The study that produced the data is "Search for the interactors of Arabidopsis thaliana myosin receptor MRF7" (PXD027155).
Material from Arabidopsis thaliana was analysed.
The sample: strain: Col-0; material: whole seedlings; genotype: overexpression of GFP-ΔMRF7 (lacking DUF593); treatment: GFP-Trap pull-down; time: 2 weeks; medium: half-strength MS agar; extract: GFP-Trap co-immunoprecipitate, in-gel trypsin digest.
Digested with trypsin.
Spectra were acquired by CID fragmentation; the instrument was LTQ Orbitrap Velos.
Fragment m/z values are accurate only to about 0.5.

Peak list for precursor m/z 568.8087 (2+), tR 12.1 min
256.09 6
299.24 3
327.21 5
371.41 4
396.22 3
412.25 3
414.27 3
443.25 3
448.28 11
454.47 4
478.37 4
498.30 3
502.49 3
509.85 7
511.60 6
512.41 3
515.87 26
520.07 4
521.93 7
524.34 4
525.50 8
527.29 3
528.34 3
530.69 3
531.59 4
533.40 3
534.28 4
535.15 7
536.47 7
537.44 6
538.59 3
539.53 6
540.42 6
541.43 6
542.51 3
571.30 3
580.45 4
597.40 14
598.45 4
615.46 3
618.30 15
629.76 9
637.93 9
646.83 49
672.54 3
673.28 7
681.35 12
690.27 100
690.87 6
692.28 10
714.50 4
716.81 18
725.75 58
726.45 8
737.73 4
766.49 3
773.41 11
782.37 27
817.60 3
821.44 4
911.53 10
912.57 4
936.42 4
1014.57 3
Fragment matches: y(3) +PVR 371.41; y(5) +PE 597.40; y(6) +K 725.75; y(8) +GE 911.53; b(4) 412.25; b(5) +K 540.42; b(7) +PE 766.49; y(5)-NH3 580.45; y(5) M+1 598.45; y(8) M+1 912.57
Possible sequences:
1. PQGEKPEPVR	95%
PTMs: none
Chemical formula: C49H81N15O16
Theoretical neutral mass: 1135.5986 Da
Matched intensity: 19%
Bonds covered: 4 of 9
Measured neutral mass: 1135.603 Da
Cleavage: one end was not made by the enzyme
Order taken from the database: P1-Q2, G3-E4, P6-E7, P8-R10